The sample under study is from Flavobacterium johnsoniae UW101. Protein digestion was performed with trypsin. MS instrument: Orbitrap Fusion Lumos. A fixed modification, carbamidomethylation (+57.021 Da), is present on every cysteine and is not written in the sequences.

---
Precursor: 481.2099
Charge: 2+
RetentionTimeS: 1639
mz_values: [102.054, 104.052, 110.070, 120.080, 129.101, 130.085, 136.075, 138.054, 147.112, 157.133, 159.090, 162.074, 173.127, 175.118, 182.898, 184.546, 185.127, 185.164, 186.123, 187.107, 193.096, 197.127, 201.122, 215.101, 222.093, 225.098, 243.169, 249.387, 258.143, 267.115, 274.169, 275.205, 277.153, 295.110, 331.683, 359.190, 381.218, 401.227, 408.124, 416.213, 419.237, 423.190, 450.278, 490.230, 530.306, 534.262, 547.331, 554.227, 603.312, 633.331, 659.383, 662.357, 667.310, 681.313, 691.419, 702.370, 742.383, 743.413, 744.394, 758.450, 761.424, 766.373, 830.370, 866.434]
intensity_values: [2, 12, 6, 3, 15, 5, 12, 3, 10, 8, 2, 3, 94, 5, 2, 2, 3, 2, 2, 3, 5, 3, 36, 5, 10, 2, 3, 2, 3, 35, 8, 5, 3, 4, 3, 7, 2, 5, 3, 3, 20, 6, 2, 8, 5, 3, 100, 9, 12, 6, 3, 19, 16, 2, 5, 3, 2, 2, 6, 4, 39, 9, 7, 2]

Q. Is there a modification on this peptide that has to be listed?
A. Yes, the peptide bears oxidation on M5.

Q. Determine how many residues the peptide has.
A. The peptide has 7 residues.

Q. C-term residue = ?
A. It is lysine (K).

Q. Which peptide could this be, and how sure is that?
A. MYLMM(ox)EK [fairly confident, 95%]

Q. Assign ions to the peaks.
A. y1 +K at 147.112, y3 +M(ox)E at 423.190, y4 +M at 554.227, y5 +L at 667.310, y6 +Y at 830.370, b2 +MY at 295.110, y1-H2O at 129.101, y1-NH3 at 130.085, y2-H2O at 258.143, y3-CH4SO at 359.190, y4-CH4SO at 490.230, y5-CH4SO at 603.312, y6-CH4SO at 766.373, a2 at 267.115, imm. E at 102.054, imm. M at 104.052, imm. Y at 136.075
Apparently also in the isolation window: SIVDPFRK, 2+, precursor 481.27. Ions: b2 at 201.122, y3 at 450.278, y4 at 547.331, y5 at 662.357, y6 at 761.424